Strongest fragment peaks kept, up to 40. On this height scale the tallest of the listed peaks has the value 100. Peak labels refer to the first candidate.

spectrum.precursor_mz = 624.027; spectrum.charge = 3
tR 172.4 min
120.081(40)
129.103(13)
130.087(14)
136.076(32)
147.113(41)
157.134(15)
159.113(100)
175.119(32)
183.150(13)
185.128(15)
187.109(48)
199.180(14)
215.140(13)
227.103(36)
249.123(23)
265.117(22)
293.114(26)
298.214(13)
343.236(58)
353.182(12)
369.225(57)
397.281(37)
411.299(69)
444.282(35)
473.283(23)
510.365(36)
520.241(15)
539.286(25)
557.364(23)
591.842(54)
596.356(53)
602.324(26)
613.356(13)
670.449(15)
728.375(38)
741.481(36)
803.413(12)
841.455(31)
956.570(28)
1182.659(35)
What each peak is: y1 (147.113) | y3 (343.236) | y4 (444.282) | y5 (557.364) | y6 (670.449) | y7 (741.481) | y9 (956.570) | y11 (1182.659) | y11(2+) (591.842) | b2 (187.109) | y1-H2O (129.103) | y1-NH3 (130.087) | a2 (159.113) | ALL internal (298.214)
Match: SVSTLSLPESQALLTPVK, 99%
PTMs: none; Matched intensity: 41%; Backbone bonds with an ion: 9 of 17; Organism: Homo sapiens; Neutral mass: 1869.059 Da

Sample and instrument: Organism of origin: Homo sapiens. Recorded for this sample: material: colorectal tissue, microdissected cells (FFPE); clinical group: adenoma. Cleavage enzyme: trypsin. MS2 fragmentation method: HCD.